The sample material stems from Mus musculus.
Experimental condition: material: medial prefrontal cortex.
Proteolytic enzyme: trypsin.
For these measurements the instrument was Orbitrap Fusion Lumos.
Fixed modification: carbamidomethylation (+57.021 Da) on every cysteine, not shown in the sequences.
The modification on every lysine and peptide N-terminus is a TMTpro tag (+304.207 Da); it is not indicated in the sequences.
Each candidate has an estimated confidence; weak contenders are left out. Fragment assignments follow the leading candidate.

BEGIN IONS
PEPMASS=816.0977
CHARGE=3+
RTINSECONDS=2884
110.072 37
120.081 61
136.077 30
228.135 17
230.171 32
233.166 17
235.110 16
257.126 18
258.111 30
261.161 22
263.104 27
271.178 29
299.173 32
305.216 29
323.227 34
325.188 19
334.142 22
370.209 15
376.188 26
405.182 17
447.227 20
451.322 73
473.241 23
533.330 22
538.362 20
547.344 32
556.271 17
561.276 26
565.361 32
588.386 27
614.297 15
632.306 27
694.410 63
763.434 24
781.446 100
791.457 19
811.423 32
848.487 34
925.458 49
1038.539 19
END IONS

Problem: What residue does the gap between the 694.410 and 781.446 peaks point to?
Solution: The gap is 87.036, which matches serine (S), residue mass 87.032.

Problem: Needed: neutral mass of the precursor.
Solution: Evaluating 3 × (m/z − 1.00728) gives 2445.271 Da.

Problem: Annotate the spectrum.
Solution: 120.081 -> F immonium, 305.216 -> cleaved tag, 451.322 -> y1, 547.344 -> b2, 565.361 -> y2, 694.410 -> b3, 763.434 -> b4-H2O, 781.446 -> b4, 791.457 -> y4, 848.487 -> y5, 1038.539 -> b6

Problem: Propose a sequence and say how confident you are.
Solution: ELFSPCALSMSAGPENK - 0.99